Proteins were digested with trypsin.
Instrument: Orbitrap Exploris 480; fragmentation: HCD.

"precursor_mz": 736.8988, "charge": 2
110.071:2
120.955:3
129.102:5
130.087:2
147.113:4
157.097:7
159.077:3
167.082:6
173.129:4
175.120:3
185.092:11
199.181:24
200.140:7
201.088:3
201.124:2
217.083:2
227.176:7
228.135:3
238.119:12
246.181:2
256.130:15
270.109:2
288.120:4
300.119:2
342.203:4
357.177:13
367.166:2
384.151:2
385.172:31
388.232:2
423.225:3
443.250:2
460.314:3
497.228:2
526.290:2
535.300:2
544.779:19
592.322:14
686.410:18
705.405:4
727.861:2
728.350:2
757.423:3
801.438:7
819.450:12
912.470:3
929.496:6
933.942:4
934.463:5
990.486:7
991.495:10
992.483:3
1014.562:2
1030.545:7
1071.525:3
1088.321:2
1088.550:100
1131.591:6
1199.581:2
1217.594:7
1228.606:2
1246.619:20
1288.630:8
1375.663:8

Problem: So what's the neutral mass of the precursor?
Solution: In daltons, 1471.783, from (m/z − 1.00728) × 2.

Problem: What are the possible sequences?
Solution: LIDTTQDPETLVK
Reliability: very high, 99%
Alternative assignments: none

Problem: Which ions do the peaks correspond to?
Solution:
mz,ion
129.102,y1-H2O+
130.087,y1-NH3+
147.113,y1+
199.181,a2+
227.176,b2+
246.181,y2+
342.203,b3+
443.250,b4+
460.314,y4+
526.290,b5-H2O+
686.410,y6+
801.438,y7+
912.470,y8-NH3+
929.496,y8+
1030.545,y9+
1131.591,y10+
1228.606,y11-H2O+
1246.619,y11+

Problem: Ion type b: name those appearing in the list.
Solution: b2, b3 and b4.

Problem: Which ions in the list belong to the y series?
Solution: y1, y2, y4, y6, y7, y8, y9, y10 and y11.

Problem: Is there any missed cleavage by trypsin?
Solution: There are none.